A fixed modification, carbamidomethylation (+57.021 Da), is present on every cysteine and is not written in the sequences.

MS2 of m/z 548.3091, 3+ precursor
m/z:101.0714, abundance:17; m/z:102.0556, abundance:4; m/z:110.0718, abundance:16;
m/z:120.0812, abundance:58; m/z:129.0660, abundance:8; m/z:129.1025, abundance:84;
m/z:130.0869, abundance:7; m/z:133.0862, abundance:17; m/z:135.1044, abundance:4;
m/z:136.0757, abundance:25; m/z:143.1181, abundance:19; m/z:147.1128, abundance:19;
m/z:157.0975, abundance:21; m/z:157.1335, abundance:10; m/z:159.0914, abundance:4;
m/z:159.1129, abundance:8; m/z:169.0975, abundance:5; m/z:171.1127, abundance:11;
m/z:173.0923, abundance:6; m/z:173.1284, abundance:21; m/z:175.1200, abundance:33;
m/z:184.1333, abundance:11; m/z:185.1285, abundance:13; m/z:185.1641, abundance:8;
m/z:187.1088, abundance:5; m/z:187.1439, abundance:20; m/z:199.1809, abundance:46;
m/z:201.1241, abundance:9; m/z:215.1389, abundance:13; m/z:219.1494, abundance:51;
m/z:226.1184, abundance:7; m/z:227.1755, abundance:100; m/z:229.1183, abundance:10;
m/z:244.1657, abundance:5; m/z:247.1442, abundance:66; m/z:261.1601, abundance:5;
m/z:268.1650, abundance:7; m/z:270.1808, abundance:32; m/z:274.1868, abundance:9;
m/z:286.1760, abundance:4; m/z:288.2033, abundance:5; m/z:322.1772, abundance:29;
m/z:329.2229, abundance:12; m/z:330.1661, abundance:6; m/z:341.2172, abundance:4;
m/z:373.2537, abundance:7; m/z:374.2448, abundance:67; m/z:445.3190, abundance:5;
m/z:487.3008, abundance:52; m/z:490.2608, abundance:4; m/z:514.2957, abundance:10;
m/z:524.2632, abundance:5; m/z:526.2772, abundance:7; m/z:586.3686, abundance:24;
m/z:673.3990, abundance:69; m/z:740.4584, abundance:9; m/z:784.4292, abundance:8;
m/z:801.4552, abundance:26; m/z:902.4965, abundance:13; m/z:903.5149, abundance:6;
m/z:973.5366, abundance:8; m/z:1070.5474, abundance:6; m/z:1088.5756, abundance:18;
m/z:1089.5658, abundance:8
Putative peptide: GVLATLDATQSVNVVR
Confidence: 0.99
Competing matches: nothing close
PTMs: none | Formula: C70H123N21O24 | Calculated mass: 1641.9050 Da | Matched intensity: 37% | Protein's organism: Trypanosoma brucei | Measured neutral mass: 1641.905 Da
Ion assignments:
m/z:101.0714, abundance:17, label:immonium Q; m/z:102.0556, abundance:4, label:unknown; m/z:110.0718, abundance:16, label:unknown;
m/z:120.0812, abundance:58, label:unknown; m/z:129.0660, abundance:8, label:unknown; m/z:129.1025, abundance:84, label:a(2);
m/z:130.0869, abundance:7, label:unknown; m/z:133.0862, abundance:17, label:unknown; m/z:135.1044, abundance:4, label:unknown;
m/z:136.0757, abundance:25, label:unknown; m/z:143.1181, abundance:19, label:unknown; m/z:147.1128, abundance:19, label:unknown;
m/z:157.0975, abundance:21, label:b(2); m/z:157.1335, abundance:10, label:unknown; m/z:159.0914, abundance:4, label:unknown;
m/z:159.1129, abundance:8, label:unknown; m/z:169.0975, abundance:5, label:unknown; m/z:171.1127, abundance:11, label:unknown;
m/z:173.0923, abundance:6, label:unknown; m/z:173.1284, abundance:21, label:unknown; m/z:175.1200, abundance:33, label:y(1);
m/z:184.1333, abundance:11, label:unknown; m/z:185.1285, abundance:13, label:unknown; m/z:185.1641, abundance:8, label:unknown;
m/z:187.1088, abundance:5, label:unknown; m/z:187.1439, abundance:20, label:unknown; m/z:199.1809, abundance:46, label:unknown;
m/z:201.1241, abundance:9, label:unknown; m/z:215.1389, abundance:13, label:unknown; m/z:219.1494, abundance:51, label:unknown;
m/z:226.1184, abundance:7, label:unknown; m/z:227.1755, abundance:100, label:unknown; m/z:229.1183, abundance:10, label:unknown;
m/z:244.1657, abundance:5, label:unknown; m/z:247.1442, abundance:66, label:unknown; m/z:261.1601, abundance:5, label:unknown;
m/z:268.1650, abundance:7, label:internal-LAT-H2O; m/z:270.1808, abundance:32, label:b(3); m/z:274.1868, abundance:9, label:y(2);
m/z:286.1760, abundance:4, label:internal-LAT; m/z:288.2033, abundance:5, label:unknown; m/z:322.1772, abundance:29, label:unknown;
m/z:329.2229, abundance:12, label:unknown; m/z:330.1661, abundance:6, label:internal-TLD; m/z:341.2172, abundance:4, label:b(4);
m/z:373.2537, abundance:7, label:y(3); m/z:374.2448, abundance:67, label:unknown; m/z:445.3190, abundance:5, label:unknown;
m/z:487.3008, abundance:52, label:y(4); m/z:490.2608, abundance:4, label:unknown; m/z:514.2957, abundance:10, label:unknown;
m/z:524.2632, abundance:5, label:unknown; m/z:526.2772, abundance:7, label:unknown; m/z:586.3686, abundance:24, label:y(5);
m/z:673.3990, abundance:69, label:y(6); m/z:740.4584, abundance:9, label:unknown; m/z:784.4292, abundance:8, label:y(7)-NH3;
m/z:801.4552, abundance:26, label:y(7); m/z:902.4965, abundance:13, label:y(8); m/z:903.5149, abundance:6, label:unknown;
m/z:973.5366, abundance:8, label:y(9); m/z:1070.5474, abundance:6, label:y(10)-H2O; m/z:1088.5756, abundance:18, label:y(10);
m/z:1089.5658, abundance:8, label:unknown

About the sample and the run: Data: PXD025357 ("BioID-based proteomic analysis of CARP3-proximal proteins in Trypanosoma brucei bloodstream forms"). Sample species: Trypanosoma brucei. Experimental condition: material: cells; time: bloodstream form. Proteins were digested with trypsin. MS instrument: Q Exactive. Multiply charged fragments may be listed at their singly charged m/z, since the data were charge-deconvoluted.